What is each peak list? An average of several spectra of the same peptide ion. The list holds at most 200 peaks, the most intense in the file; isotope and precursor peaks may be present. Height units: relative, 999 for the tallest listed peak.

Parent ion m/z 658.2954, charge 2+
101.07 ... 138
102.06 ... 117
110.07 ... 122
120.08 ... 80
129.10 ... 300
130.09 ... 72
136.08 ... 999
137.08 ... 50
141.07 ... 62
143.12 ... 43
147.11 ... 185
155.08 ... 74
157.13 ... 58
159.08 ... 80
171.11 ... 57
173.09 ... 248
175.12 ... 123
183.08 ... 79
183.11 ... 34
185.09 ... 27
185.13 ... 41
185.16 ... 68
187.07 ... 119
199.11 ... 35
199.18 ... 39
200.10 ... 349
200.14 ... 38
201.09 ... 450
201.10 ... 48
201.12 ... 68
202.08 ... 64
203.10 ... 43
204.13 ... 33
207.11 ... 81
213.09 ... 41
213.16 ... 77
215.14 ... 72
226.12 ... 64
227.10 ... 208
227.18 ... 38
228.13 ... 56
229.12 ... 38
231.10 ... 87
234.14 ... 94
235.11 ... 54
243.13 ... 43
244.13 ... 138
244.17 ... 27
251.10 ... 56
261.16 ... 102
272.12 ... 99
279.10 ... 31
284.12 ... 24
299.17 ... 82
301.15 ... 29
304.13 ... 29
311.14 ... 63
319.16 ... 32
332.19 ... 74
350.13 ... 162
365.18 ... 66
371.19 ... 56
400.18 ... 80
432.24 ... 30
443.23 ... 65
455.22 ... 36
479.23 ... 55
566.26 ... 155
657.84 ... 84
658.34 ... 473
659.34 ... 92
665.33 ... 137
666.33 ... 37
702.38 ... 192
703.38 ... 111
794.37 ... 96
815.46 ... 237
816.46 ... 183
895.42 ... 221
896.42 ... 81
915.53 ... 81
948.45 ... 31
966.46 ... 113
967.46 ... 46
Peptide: ADYATEVSNMSK
Conf.: 0.99
PTMs: none; Elemental formula: C54H86N14O22S; Intensity explained: 36%; Bond coverage: 10 of 11; Taxon: Escherichia coli; Residues whose order the peaks leave open: A1-D2
Peak assignments: y1 = 147.11, y2 = 234.14, y3 = 365.18, y4 = 479.23, y5 = 566.26, y6 = 665.33, y7 = 794.37, y8 = 895.42, y9 = 966.46, b2 = 187.07, b3 = 350.13, y1-H2O = 129.10, y1-NH3 = 130.09, y9-H2O = 948.45, a2 = 159.08, VSN internal = 301.15, imm(E) = 102.06, imm(Y) = 136.08, imm(Y) isotope = 137.08, y6 isotope = 666.33, y8 isotope = 896.42, y9 isotope = 967.46

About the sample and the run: The sample was prepared from Escherichia coli. Fragmentation = HCD.